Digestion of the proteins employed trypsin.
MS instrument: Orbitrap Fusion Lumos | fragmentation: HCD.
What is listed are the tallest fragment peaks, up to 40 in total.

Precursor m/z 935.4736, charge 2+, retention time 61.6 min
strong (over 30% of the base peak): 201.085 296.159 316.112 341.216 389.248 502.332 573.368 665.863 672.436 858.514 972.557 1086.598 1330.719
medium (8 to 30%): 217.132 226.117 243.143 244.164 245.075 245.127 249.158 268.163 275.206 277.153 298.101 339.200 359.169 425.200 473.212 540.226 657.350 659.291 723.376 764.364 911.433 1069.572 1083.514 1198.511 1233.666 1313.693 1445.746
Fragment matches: [(275.21, "y2 +KK"), (389.25, "y3 +N"), (502.33, "y4 +L"), (573.37, "y5 +A"), (672.44, "y6 +V"), (858.51, "y7 +W"), (972.56, "y8 +N"), (1086.60, "y9 +N"), (1233.67, "y10 +F"), (1330.72, "y11 +P"), (665.86, "y11++"), (1445.75, "y12 +D"), (723.38, "y12++"), (296.16, "b3 +[-17.0265]-QLA"), (425.20, "b4 +E"), (540.23, "b5 +D"), (1198.51, "b10"), (1069.57, "y9-NH3"), (1313.69, "y11-NH3"), (657.35, "y11-NH3++"), (268.16, "a3"), (201.09, "int AE"), (217.13, "int PF-CO"), (243.14, "int NK"), (245.08, "int ED"), (245.13, "int PF"), (298.10, "int AED-H2O"), (316.11, "int AED"), (359.17, "int PFN"), (473.21, "int PFNN"), (659.29, "int PFNNW")]
Peptide matches:
1. [-17.0265]-QLAEDPFNNWVALNKK | confident
Precursor mass error: -5.1 ppm
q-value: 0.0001
Residues whose order the peaks leave open: Q1-A3